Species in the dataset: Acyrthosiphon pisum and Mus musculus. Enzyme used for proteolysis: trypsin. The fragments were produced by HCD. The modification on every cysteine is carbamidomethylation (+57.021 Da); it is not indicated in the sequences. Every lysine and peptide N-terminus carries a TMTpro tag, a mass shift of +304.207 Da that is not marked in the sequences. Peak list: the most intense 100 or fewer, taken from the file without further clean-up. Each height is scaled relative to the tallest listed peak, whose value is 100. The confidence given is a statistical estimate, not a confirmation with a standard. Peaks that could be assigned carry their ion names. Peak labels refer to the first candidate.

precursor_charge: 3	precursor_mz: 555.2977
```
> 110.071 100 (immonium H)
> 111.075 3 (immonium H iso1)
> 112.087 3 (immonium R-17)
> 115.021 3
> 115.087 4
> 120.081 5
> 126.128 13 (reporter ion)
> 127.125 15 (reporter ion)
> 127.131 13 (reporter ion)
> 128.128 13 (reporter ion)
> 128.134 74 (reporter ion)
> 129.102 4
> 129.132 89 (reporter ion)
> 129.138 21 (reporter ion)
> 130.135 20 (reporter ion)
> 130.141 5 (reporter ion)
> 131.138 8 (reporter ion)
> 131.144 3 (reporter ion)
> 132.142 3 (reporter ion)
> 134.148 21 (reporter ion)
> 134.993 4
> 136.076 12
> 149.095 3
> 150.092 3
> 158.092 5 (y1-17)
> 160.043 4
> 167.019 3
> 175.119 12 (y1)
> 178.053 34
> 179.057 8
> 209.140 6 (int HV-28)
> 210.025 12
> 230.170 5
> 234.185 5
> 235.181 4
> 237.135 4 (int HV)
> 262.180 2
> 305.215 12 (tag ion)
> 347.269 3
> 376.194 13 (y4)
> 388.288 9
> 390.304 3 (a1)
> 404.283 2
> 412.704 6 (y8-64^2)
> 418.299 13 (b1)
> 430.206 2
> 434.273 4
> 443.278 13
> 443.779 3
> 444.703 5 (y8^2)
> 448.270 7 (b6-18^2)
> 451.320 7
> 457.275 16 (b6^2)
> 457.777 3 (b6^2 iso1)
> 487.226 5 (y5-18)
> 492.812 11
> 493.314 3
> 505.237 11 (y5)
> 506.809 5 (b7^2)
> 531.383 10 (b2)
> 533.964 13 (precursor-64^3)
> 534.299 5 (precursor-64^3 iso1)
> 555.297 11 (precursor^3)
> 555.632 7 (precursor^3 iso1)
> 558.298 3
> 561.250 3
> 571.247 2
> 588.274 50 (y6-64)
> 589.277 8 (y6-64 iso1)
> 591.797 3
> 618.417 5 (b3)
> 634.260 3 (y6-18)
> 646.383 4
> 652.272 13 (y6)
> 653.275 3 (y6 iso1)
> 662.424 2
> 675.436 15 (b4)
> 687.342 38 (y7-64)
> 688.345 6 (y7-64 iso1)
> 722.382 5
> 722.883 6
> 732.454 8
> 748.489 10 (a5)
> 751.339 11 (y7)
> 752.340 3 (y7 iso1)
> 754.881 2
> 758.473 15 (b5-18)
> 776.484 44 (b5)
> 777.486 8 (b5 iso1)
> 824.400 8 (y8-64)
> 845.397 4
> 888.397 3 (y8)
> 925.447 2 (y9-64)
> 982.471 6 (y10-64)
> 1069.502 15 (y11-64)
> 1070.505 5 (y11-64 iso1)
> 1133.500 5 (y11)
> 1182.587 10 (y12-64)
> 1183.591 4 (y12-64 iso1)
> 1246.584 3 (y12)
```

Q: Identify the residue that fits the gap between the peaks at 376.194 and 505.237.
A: A gap of 129.043 fits glutamate (E), residue mass 129.043.

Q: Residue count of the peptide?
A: Length: 13 residues.

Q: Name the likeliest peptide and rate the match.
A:
* LLSGTHVM[+15.9949]EGSGR - 0.99

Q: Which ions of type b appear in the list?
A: b1, b2, b3, b4, b5, b6 and b7.

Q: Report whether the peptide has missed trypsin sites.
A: None.

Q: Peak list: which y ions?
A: y1, y4, y5, y6, y7, y8, y11 and y12.

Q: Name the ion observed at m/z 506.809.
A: m/z 506.809 is labelled b7^2, which refers to the first 7 residues (LLSGTHV), charge 2+.